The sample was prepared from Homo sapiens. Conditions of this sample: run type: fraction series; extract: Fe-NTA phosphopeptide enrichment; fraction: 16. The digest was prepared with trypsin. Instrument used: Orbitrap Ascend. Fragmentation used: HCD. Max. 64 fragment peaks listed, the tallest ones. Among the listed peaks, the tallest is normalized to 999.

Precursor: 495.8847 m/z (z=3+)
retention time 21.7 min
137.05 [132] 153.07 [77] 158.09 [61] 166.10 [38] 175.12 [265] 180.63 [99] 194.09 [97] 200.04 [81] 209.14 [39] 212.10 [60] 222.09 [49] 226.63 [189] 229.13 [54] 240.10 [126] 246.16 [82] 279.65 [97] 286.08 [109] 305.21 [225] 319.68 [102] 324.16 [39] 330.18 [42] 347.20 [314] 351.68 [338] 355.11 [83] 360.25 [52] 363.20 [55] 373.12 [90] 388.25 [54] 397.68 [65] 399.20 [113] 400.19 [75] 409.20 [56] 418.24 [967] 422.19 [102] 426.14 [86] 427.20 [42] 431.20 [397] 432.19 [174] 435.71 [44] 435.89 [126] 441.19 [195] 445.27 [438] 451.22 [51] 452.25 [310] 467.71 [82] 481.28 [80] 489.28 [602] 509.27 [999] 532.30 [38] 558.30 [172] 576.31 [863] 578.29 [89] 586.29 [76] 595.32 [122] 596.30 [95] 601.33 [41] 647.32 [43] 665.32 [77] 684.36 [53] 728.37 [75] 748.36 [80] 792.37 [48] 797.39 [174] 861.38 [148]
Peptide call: [TMTpro]-M[Oxidation]GSS[Phospho]M[Oxidation]SAATAR
How sure: 0.80
Lower-ranked matches: [TMTpro]-M[Oxidation]GS[Phospho]SM[Oxidation]SAATAR, 0.10; [TMTpro]-M[Oxidation]GSSM[Oxidation]S[Phospho]AATAR, 0.05
Measured neutral mass: 1484.632 Da
Assignments, taking the likeliest candidate:
137.05 [132] [unassigned] 153.07 [77] [unassigned] 158.09 [61] [y1-NH3] 166.10 [38] [unassigned] 175.12 [265] [y1] 180.63 [99] [unassigned] 194.09 [97] [unassigned] 200.04 [81] [unassigned] 209.14 [39] [unassigned] 212.10 [60] [unassigned] 222.09 [49] [unassigned] 226.63 [189] [unassigned] 229.13 [54] [y2-NH3] 240.10 [126] [unassigned] 246.16 [82] [y2] 279.65 [97] [y6-H2O²⁺] 286.08 [109] [unassigned] 305.21 [225] [tag ion] 319.68 [102] [unassigned] 324.16 [39] [unassigned] 330.18 [42] [y3-NH3] 347.20 [314] [y3] 351.68 [338] [unassigned] 355.11 [83] [unassigned] 360.25 [52] [unassigned] 363.20 [55] [unassigned] 373.12 [90] [unassigned] 388.25 [54] [unassigned] 397.68 [65] [unassigned] 399.20 [113] [unassigned] 400.19 [75] [unassigned] 409.20 [56] [unassigned] 418.24 [967] [y4] 422.19 [102] [unassigned] 426.14 [86] [unassigned] 427.20 [42] [unassigned] 431.20 [397] [unassigned] 432.19 [174] [unassigned] 435.71 [44] [unassigned] 435.89 [126] [unassigned] 441.19 [195] [unassigned] 445.27 [438] [b2-CH4SO] 451.22 [51] [unassigned] 452.25 [310] [b1] 467.71 [82] [unassigned] 481.28 [80] [a2] 489.28 [602] [y5] 509.27 [999] [b2] 532.30 [38] [b3-CH4SO] 558.30 [172] [y6-H2O] 576.31 [863] [y6] 578.29 [89] [b3-H2O] 586.29 [76] [unassigned] 595.32 [122] [unassigned] 596.30 [95] [b3] 601.33 [41] [unassigned] 647.32 [43] [unassigned] 665.32 [77] [b4-H3PO4] 684.36 [53] [unassigned] 728.37 [75] [unassigned] 748.36 [80] [unassigned] 792.37 [48] [y8-H3PO4] 797.39 [174] [unassigned] 861.38 [148] [unassigned]